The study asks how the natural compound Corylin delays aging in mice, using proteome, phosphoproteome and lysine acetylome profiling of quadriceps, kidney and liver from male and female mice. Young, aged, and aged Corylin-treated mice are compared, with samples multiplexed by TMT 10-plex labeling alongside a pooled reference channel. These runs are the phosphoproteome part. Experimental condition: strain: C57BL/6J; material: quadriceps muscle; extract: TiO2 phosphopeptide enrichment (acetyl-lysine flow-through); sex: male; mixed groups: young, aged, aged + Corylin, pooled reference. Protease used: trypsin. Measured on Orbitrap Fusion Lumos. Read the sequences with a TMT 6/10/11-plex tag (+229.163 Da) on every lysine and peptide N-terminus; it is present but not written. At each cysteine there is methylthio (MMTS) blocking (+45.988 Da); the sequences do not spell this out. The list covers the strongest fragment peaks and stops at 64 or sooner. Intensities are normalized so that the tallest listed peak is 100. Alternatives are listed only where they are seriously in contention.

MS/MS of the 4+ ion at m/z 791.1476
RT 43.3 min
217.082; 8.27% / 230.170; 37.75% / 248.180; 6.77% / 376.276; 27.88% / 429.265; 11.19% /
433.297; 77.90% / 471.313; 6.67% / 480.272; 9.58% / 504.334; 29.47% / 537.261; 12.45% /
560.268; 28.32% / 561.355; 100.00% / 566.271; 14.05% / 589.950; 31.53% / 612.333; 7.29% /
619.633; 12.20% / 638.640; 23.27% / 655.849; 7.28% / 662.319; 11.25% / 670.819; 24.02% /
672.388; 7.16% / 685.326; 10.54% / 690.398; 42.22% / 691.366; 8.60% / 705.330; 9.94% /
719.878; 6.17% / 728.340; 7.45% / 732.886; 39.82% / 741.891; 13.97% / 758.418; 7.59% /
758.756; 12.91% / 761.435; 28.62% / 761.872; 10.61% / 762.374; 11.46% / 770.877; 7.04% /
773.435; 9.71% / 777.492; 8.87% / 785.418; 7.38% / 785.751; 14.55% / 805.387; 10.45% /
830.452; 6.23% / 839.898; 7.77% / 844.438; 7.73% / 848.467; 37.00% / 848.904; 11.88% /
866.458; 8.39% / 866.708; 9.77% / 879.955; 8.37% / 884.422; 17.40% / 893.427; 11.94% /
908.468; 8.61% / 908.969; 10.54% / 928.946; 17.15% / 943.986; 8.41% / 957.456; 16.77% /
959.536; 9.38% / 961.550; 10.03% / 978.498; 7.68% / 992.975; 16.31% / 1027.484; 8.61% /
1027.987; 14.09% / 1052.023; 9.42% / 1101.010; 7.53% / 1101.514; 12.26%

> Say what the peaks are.
376.28 y1 | 433.30 y2 | 504.33 y3 | 561.36 y4 | 690.40 y5 | 761.44 y6 | 848.47 y7 | 961.55 y8 | 429.27 b2 | 670.82 b10++ | 770.88 b12++ | 893.43 b15++ | 928.95 b16++ | 619.63 b16+++ | 957.46 b17++ | 638.64 b17+++ | 992.98 b18++ | 662.32 b18+++ | 1101.01 b20++ | 672.39 y5-H2O | 830.45 y7-H2O | 959.54 b7-H3PO4 | 480.27 b7-H3PO4++ | 705.33 b11-H2O++ | 761.87 b12-H2O++ | 805.39 b13-H2O++ | 848.90 b14-H2O++ | 844.44 b15-H3PO4++ | 884.42 b15-H2O++ | 879.96 b16-H3PO4++ | 908.47 b17-H3PO4++ | 943.99 b18-H3PO4++ | 1027.48 b19-H2O++ | 1027.99 b19-NH3++ | 1052.02 b20-H3PO4++ | 217.08 internal SE | 230.17 whole tag | 762.37 b12-H2O++ isotope | 908.97 b17-H3PO4++ isotope | 1101.51 b20++ isotope

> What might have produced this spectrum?
AQPAHRS[Phospho]PADSLSSAAGASELSAEGAGK - almost certain

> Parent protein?
Interferon regulatory factor 2-binding protein 2 (Irf2bp2, E9Q1P8), residues 244 to 271.

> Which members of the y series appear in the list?
y1, y2, y3, y4, y5, y6, y7 and y8.